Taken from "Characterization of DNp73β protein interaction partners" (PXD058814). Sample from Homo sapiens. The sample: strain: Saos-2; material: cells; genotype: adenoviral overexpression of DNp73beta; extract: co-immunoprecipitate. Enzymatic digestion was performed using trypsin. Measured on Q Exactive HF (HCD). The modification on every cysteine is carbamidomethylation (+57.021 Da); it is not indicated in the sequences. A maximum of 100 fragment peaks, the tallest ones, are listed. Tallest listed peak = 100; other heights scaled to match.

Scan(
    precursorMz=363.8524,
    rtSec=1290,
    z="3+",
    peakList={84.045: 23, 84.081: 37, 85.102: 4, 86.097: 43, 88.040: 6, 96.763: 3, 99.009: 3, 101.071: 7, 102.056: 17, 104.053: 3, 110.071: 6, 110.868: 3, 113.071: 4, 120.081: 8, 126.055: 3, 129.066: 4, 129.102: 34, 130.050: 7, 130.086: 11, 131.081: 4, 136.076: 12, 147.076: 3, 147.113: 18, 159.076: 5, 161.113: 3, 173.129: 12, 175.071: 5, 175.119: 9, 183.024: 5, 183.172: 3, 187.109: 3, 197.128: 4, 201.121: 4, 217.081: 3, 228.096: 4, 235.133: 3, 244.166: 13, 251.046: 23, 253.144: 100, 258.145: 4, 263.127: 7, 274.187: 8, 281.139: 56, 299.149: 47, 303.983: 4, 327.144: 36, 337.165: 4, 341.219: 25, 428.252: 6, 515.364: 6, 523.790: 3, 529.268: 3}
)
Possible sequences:
1) ASSLSESSPPK 99%
Modified residues: none; Elemental formula: C45H76N12O19; Calculated mass: 1088.5350 Da; Error: +0.4 ppm; Intensity explained: 36%; Cleavages seen: 6 of 10; Protein: LIM domain and actin-binding protein 1 (LIMA1, Q9UHB6); Position in protein: 367-377; Stretches of unproven order: A1-S2, S3-E6
Fragment matches: immonium L/I at 86.097 | immonium K-NH3 at 84.081 | y1-H2O at 129.102 | y3 at 341.219 | immonium E-H2O at 84.045 | y1 at 147.113 | immonium E at 102.056 | y2 at 244.166 | y1-NH3 at 130.086 | y4 at 428.252 | b2 at 159.076 | b3-H2O at 228.096 | a2 at 131.081 | y5^2+ at 258.145